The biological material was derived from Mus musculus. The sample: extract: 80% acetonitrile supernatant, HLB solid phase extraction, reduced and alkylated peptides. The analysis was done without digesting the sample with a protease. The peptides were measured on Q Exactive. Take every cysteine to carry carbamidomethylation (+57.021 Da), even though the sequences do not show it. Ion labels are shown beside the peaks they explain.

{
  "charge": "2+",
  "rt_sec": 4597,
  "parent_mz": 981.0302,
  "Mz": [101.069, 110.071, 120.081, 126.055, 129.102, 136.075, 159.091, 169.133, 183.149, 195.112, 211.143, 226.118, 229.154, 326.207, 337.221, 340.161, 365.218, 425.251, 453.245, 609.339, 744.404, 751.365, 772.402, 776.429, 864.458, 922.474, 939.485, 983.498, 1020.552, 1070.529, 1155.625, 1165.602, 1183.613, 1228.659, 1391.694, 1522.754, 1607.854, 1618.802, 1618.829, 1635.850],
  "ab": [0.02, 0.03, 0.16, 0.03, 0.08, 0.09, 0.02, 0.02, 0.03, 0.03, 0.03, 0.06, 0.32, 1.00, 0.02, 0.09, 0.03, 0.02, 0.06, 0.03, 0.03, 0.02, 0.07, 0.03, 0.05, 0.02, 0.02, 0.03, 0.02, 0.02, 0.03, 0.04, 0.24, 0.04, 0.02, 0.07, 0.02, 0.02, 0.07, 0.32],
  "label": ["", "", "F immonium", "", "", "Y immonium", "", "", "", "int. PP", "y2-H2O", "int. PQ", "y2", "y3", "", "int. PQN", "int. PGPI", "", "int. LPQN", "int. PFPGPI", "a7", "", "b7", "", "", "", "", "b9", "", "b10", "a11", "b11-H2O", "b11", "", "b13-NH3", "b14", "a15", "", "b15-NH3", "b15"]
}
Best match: YPFPGPIPNSLPQNIPPL (good, 90%)
Precursor mass error: +0.0 ppm; Share of listed intensity explained: 85%; Bonds covered: 7 of 17; Neutral mass: 1960.046 Da